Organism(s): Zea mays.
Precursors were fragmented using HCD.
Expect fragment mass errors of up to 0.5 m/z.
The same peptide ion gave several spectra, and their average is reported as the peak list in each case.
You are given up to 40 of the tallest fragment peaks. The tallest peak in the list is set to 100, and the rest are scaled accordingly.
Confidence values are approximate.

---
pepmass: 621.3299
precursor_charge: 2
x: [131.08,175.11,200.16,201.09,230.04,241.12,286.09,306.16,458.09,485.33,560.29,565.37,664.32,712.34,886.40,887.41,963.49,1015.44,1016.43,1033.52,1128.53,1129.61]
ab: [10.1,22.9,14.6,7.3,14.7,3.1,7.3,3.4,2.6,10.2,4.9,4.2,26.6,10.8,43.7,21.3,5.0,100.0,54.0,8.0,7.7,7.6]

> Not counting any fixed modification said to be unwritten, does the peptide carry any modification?
No modifications to list.

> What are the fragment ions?
y1 = 175.11; y3 = 485.33; y5 = 712.34; y7 = 886.40; y8 = 1015.44; y9 = 1128.53; y7 iso1 = 887.41; y8 iso1 = 1016.43

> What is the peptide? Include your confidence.
LIESSLNYFR, 99%

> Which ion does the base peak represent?
The peak at m/z 1015.44 comes from y8, that is, the last 8 residues (ESSLNYFR), charge 1+.